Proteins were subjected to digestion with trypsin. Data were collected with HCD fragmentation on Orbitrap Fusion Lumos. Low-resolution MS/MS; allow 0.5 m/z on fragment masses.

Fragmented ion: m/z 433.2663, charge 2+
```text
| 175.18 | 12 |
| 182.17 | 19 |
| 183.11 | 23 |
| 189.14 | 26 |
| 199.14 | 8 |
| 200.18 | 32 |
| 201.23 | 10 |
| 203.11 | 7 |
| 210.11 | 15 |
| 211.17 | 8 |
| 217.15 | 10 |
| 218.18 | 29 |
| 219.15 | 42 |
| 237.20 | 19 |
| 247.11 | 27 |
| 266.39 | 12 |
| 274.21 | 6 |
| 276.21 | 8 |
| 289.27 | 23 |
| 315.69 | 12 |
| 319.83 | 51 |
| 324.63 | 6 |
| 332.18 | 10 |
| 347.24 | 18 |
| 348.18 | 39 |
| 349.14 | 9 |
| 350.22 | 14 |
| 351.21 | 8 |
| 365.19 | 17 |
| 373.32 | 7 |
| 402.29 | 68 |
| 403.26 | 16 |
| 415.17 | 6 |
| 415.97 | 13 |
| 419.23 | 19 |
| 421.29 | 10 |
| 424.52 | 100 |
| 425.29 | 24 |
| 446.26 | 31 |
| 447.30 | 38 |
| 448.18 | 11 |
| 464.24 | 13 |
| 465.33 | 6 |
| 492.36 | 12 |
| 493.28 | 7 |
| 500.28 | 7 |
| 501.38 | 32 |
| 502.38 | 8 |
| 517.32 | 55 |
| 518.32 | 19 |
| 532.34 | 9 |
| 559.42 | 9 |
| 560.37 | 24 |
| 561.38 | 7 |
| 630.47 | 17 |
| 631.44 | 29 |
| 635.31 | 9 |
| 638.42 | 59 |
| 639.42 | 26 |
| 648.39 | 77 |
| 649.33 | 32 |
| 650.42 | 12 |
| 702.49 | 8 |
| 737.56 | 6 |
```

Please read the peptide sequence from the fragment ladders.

The precursor ion (m/z 433.2663, charge 2+) has a neutral mass of 864.518 Da.

The y-ion series, read from the C-terminus, with a start of 19.018 (water plus a proton):
y2 218.18: +199.16 = a gap that fits A + K/Q (order open)
y3 289.27: +71.09 = A
y4 402.29: +113.02 = L/I
y5 501.38: +99.09 = V
y6 638.42: +137.04 = H
y7 737.56: +99.14 = V
The gap from the last y ion to the whole peptide (MH+) is 127.97, which corresponds to K/Q

The b series goes from the N-terminus, and its starting value is a proton (1.007):
b 365.19: +364.18 = an open gap
b 464.24: +99.05 = V
b 648.39: +184.15 = a gap that fits A + L/I, or P + S (order open)
Interval from the last b ion to the full peptide (MH+ less H2O): 199.12 = a gap that fits A + K/Q (order open)

Partial sequence: (K/Q)VHVLA[199.16]. Read L as L or I.

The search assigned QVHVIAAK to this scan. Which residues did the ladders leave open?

199.16 = AK (calculated 199.132)
Peptide mass: 864.518 Da (calculated).

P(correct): 0.99
Peak labels:
a2	200.18
b2-H2O	210.11
y2	218.18
y3	289.27
y6 2+	319.83
b3-H2O	347.24
b3-NH3	348.18
b3	365.19
y4	402.29
y4 13C	403.26
precursor-H2O 2+	424.52
b4-H2O	446.26
b4-NH3	447.30
b4-NH3 13C	448.18
b4	464.24
y5	501.38
y5 13C	502.38
b5-H2O	559.42
b5-NH3	560.37
b5-NH3 13C	561.38
b6-H2O	630.47
y6	638.42
y6 13C	639.42
b6	648.39
b6 13C	649.33
b7-NH3	702.49
y7	737.56